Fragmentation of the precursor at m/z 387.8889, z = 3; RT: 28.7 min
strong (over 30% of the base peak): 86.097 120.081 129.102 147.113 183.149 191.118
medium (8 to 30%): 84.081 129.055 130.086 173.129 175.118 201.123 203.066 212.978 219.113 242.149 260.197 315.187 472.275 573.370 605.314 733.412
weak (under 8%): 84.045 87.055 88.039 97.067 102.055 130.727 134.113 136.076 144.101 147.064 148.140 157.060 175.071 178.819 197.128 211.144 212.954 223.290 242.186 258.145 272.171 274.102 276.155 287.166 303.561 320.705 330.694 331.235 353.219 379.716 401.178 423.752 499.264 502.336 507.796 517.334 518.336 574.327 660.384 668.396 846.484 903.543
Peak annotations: {"147.113": "y1+", "276.155": "y2+", "605.314": "y5+", "733.412": "y6+", "423.752": "y7++", "472.275": "y8++", "315.187": "y8+++", "507.796": "y9++", "219.113": "b2+", "129.102": "y1-H2O+", "130.086": "y1-NH3+", "258.145": "y2-H2O+", "191.118": "a2+", "183.149": "internal-PI-CO", "211.144": "internal-PI", "242.186": "internal-IK", "668.396": "internal-PIKSEI", "84.045": "imm E-H2O", "84.081": "imm K-NH3", "86.097": "imm L/I", "102.055": "imm E", "120.081": "imm F"}
Peptide call: FAPIKSEIEK (confidence 0.99)
Modified residues: none
Molecular formula: C54H88N12O16
Monoisotopic mass: 1160.6441 Da
Backbone bonds with an ion: 7 of 9
Protein match: Tryptophan--tRNA ligase, mitochondrial (WARS2, Q3T099)
Location: 314-323

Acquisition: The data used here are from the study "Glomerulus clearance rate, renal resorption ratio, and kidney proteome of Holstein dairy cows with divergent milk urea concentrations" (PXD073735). Material from Bos taurus was analysed. The proteins were cleaved with trypsin. Analysis was carried out on Q Exactive HF.